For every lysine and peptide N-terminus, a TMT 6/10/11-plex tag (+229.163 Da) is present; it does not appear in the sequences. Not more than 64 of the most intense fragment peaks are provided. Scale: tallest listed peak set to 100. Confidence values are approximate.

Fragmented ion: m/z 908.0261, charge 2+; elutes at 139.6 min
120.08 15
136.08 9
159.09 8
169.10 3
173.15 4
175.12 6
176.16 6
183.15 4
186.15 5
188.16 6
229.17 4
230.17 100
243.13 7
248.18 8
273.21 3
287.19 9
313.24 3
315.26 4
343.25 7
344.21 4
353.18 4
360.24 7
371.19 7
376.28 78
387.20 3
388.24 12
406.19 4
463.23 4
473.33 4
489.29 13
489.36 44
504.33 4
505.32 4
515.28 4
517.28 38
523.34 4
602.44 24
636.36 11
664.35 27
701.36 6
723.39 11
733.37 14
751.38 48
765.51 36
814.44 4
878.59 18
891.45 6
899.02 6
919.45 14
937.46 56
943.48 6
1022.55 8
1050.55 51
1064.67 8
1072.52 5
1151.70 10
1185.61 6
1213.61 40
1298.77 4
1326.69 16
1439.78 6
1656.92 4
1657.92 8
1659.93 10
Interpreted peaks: 376.28 = y1 +K, 489.36 = y2 +L, 602.44 = y3 +I, 765.51 = y4 +Y, 878.59 = y5 +I, 1064.67 = y6 +W, 1151.70 = y7 +S, 1298.77 = y8 +F, 287.19 = b1 +G, 388.24 = b2 +T, 517.28 = b3 +E, 664.35 = b4 +F, 751.38 = b5 +S, 937.46 = b6 +W, 1050.55 = b7 +I, 1213.61 = b8 +Y, 1326.69 = b9 +I, 1439.78 = b10 +L, 733.37 = b5-H2O, 919.45 = b6-H2O, 360.24 = a2, 489.29 = a3, 636.36 = a4, 723.39 = a5, 1022.55 = a7, 1185.61 = a8, 899.02 = prec-H2O++, 387.20 = int SWI, 463.23 = int WIY, 120.08 = imm(F), 136.08 = imm(Y), 159.09 = imm(W), 230.17 = cleaved tag
Match: GTEFSWIYILK, probability 99%
Chemical formula: C83[13C]8H137N15[15N]2O21
Protein match: BOS complex subunit TMEM147 (anon-35Fc, Q9V3I6)
Residues: 127-137

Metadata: The sample under study is from Drosophila melanogaster. Conditions of this sample: run type: fraction series; strain: w1118; material: thorax (skeletal muscle), male; mixed conditions: age 1 week and 8 weeks; fraction: 13. Proteins were proteolysed with trypsin. Mass spectrometer Orbitrap Fusion, fragmentation HCD.